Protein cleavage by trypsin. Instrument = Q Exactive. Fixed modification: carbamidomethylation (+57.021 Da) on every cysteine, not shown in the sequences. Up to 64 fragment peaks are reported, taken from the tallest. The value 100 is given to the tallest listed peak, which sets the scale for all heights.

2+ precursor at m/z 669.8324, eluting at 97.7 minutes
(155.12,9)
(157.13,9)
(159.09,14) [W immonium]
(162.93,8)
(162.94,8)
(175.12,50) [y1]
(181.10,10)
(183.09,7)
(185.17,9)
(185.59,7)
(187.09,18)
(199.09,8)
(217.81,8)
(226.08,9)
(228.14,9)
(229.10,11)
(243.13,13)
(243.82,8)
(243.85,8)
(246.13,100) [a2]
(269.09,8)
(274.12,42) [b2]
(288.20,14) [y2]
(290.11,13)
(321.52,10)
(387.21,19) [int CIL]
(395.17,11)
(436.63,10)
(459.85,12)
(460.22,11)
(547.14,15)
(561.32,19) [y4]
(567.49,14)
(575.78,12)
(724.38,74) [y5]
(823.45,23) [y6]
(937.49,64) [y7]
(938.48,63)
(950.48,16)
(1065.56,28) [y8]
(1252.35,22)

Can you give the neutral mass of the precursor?
The expression (m/z − 1.00728) × 2 evaluates to 1337.650 Da.

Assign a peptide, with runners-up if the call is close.
1. SWQNVYCILR	99%

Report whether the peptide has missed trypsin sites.
No missed sites.

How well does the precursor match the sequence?
Compared with the calculated m/z (669.8348), the error amounts to -3.6 ppm.

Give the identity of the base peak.
It is a2 at m/z 246.13: the first 2 residues (SW), charge 1+, minus CO.

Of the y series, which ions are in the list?
y1, y2, y4, y5, y6, y7 and y8.